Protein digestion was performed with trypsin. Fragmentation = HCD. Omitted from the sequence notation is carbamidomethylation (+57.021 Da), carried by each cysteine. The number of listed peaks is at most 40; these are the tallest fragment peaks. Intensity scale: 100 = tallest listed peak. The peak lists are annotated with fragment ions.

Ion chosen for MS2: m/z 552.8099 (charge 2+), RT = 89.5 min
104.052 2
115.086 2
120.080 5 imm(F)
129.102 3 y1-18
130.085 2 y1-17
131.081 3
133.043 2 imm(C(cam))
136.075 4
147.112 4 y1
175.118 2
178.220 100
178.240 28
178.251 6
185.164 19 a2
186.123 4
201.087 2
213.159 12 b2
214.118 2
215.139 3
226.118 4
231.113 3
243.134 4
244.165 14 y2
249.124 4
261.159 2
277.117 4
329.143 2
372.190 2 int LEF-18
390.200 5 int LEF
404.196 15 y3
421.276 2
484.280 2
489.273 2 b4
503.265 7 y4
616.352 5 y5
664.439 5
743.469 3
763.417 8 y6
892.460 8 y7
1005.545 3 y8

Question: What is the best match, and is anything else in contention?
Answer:
1. VLEFLVCPK [0.99]

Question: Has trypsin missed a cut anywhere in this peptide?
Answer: None were missed.

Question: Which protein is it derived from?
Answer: DEK domain-containing chromatin-associated protein 1 (DEK1, Q9SMM8), residues 192 to 200; number of other genes with the same peptide: 1.

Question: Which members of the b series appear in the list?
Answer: b2 and b4.

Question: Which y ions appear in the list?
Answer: y1, y2, y3, y4, y5, y6, y7 and y8.